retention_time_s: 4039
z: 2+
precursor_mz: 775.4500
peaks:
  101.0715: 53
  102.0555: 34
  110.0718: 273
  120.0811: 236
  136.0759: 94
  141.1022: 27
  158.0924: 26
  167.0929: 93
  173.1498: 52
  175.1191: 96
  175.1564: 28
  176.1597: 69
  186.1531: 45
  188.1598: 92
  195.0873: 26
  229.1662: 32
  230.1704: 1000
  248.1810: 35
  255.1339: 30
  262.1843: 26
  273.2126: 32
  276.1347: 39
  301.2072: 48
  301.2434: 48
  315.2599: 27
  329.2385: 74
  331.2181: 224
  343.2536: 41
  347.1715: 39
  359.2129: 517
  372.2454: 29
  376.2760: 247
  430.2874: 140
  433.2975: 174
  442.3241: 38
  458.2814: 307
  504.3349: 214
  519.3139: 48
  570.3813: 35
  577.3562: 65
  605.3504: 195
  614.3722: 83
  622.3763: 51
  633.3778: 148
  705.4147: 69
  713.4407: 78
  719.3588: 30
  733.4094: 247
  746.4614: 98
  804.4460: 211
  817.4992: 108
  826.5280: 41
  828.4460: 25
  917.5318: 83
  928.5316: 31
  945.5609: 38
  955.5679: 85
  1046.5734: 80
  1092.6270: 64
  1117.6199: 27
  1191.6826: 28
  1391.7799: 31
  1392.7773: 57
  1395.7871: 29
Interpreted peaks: 101.0715 (imm Q); 102.0555 (imm E); 120.0811 (imm F); 230.1704 (tag ion); 276.1347 (int(FQ)); 331.2181 (a1+); 347.1715 (int(FQA)); 359.2129 (b1+); 376.2760 (y1+); 430.2874 (a2+); 433.2975 (y2+); 458.2814 (b2+); 504.3349 (y3+); 577.3562 (a3+); 605.3504 (b3+); 633.3778 (y4+); 705.4147 (a4+); 733.4094 (b4+); 746.4614 (y5+); 804.4460 (b5+); 817.4992 (y6+); 917.5318 (b6+); 928.5316 (y7-NH3+); 945.5609 (y7+); 1046.5734 (b7+); 1092.6270 (y8+); 1117.6199 (b8+)
First choice: (+229.16)-EVFQALEAGK(+229.16) [fairly confident]
Mods: a TMT 6/10/11-plex tag on the N-terminus and a TMT 6/10/11-plex tag on K10
Molecular formula: C65[13C]8H118N14[15N]2O20
Theoretical neutral mass: 1548.8917 Da
Protein match: Xin actin-binding repeat-containing protein 1 (Xirp1, O70373)
Location: 702-711
Species: Mus musculus
Measured neutral mass: 1548.885 Da
Order not shown by the fragments: none

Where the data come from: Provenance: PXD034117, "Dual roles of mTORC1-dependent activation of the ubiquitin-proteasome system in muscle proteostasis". Organism: Mus musculus. Sample conditions: material: skeletal muscle. The peptides result from digestion with trypsin. Instrument used: Q Exactive HF.